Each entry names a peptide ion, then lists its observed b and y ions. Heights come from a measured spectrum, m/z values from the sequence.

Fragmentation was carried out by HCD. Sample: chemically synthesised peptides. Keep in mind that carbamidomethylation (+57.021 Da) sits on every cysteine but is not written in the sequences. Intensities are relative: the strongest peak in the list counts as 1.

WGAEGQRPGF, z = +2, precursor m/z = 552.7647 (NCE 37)
166.086 [0.040] (y1)
244.108 [0.280] (b2)
315.145 [0.110] (b3)
320.160 [0.210] (y3)
444.188 [0.010] (b4)
476.262 [0.110] (y4)
604.320 [0.090] (y5)
661.342 [0.840] (y6)
785.369 [0.020] (b7)
790.384 [0.390] (y7)
861.421 [0.380] (y8)
918.443 [1.000] (y9)

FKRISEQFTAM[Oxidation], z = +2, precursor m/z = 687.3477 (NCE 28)
166.053 [1.000] (y1)
237.090 [0.830] (y2)
276.171 [0.030] (b2)
338.138 [0.300] (y3)
432.272 [0.080] (b3)
445.248 [0.040] (b7(2+))
485.206 [0.140] (y4)
518.782 [0.150] (b8(2+))
545.356 [0.050] (b4)
569.306 [0.340] (b9(2+))
604.825 [0.570] (b10(2+))
613.265 [0.040] (y5)
613.814 [0.030] (y10(2+))
632.388 [0.050] (b5)
761.430 [0.150] (b6)
889.489 [0.240] (b7)
1036.557 [0.360] (b8)
1098.525 [0.050] (y9)
1137.605 [0.310] (b9)
1208.642 [0.310] (b10)

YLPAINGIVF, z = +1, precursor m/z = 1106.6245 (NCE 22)
445.245 [0.100] (b4)
549.303 [0.090] (y5)
558.329 [0.200] (b5)
662.387 [0.080] (y6)
672.372 [0.150] (b6)
729.393 [0.240] (b7)
830.477 [1.000] (y8)
842.477 [0.960] (b8)
941.545 [0.730] (b9)
943.561 [0.020] (y9)

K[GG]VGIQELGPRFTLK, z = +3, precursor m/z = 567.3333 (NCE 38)
147.113 [0.540] (y1)
260.197 [0.140] (y2)
342.214 [0.130] (b2)
361.245 [0.070] (y3)
399.235 [0.080] (b3)
409.748 [0.050] (y7(2+))
466.290 [0.100] (y8(2+))
508.313 [0.040] (y4)
512.319 [0.070] (b4)
530.811 [0.070] (y9(2+))
594.840 [0.290] (y10(2+))
640.378 [0.070] (b5)
651.382 [0.080] (y11(2+))
679.893 [0.750] (y12(2+))
720.902 [0.050] (b12(2+))
729.427 [0.270] (y13(2+))
761.467 [0.280] (y6)
769.420 [0.070] (b6)
818.488 [1.000] (y7)
931.572 [0.640] (y8)
1060.615 [0.560] (y9)
1188.674 [0.310] (y10)
1358.779 [0.050] (y12)

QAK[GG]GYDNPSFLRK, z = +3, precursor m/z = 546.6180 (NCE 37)
147.113 [0.070] (y1)
200.103 [0.040] (b2)
282.187 [0.020] (y4(2+))
303.214 [0.080] (y2)
374.229 [0.460] (y6(2+))
416.298 [0.190] (y3)
431.251 [0.030] (y7(2+))
442.241 [0.060] (b3)
563.366 [0.670] (y4)
598.807 [0.030] (y10(2+))
650.398 [0.910] (y5)
662.326 [0.050] (b5)
747.451 [1.000] (y6)
861.494 [0.110] (y7)
976.521 [0.070] (y8)
1139.584 [0.030] (y9)
1196.606 [0.060] (y10)

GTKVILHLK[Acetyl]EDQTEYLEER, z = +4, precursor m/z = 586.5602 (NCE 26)
175.119 [0.050] (y1)
273.648 [0.060] (y4(2+))
304.162 [0.170] (y2)
355.179 [0.120] (y5(2+))
386.240 [0.030] (b4)
433.204 [0.520] (y3)
502.616 [0.030] (b13(3+))
516.832 [0.060] (b9(2+))
546.288 [0.540] (y4)
612.408 [0.020] (b6)
638.867 [0.310] (b11(2+))
702.896 [0.400] (b12(2+))
709.352 [1.000] (y5)
753.420 [0.240] (b13(2+))
817.941 [0.320] (b14(2+))
838.394 [0.200] (y6)
899.473 [0.070] (b15(2+))
939.442 [0.070] (y7)
1032.656 [0.030] (b9)

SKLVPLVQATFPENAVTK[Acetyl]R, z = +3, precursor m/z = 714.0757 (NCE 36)
175.119 [0.130] (y1)
216.134 [0.030] (b2)
329.218 [0.050] (b3)
369.250 [0.090] (b7(2+))
428.287 [0.190] (b4)
446.272 [0.200] (y3)
478.762 [0.130] (y8(2+))
545.341 [0.190] (y4)
616.378 [0.150] (y5)
638.424 [0.120] (b6)
730.421 [0.360] (y6)
737.492 [0.140] (b7)
859.463 [0.210] (y7)
865.551 [0.030] (b8)
956.516 [1.000] (y8)
1037.635 [0.030] (b10)
1103.584 [0.130] (y9)
1204.632 [0.090] (y10)
1275.669 [0.040] (y11)